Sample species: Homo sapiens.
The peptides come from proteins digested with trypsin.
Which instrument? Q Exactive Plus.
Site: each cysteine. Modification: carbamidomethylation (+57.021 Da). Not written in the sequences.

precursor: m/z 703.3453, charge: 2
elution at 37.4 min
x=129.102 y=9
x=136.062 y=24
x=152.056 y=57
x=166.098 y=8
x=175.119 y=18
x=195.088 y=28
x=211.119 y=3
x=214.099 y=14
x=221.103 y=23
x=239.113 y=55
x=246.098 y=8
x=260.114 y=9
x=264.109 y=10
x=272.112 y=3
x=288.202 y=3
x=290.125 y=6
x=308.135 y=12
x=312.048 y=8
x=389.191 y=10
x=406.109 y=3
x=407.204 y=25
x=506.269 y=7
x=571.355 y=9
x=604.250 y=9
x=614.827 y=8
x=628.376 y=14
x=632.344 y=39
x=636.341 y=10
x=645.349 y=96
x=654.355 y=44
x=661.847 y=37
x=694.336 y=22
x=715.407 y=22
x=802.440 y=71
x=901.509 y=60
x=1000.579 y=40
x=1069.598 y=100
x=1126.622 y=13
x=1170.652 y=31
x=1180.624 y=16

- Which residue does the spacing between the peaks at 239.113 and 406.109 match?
  The gap is 166.996, which matches serine (S) with phosphorylation, residue mass 166.998.

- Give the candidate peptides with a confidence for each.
  HTS(+79.97)VVSSGPSVLR - confident, 99%

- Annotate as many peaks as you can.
  - y1+, 175.119
- a2+, 211.119
- b2-H2O+, 221.103
- b2+, 239.113
- y2+, 288.202
- b3-H3PO4+, 308.135
- b3+, 406.109
- b4-H3PO4+, 407.204
- b5-H3PO4+, 506.269
- y5+, 571.355
- b5+, 604.250
- y6+, 628.376
- parent-H3PO4++, 654.355
- parent-H2O++, 694.336
- y7+, 715.407
- y8+, 802.440
- y9+, 901.509
- y10+, 1000.579
- y11-H3PO4+, 1069.598
- y12-H3PO4+, 1170.652

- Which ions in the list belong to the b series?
  b2, b3 and b5.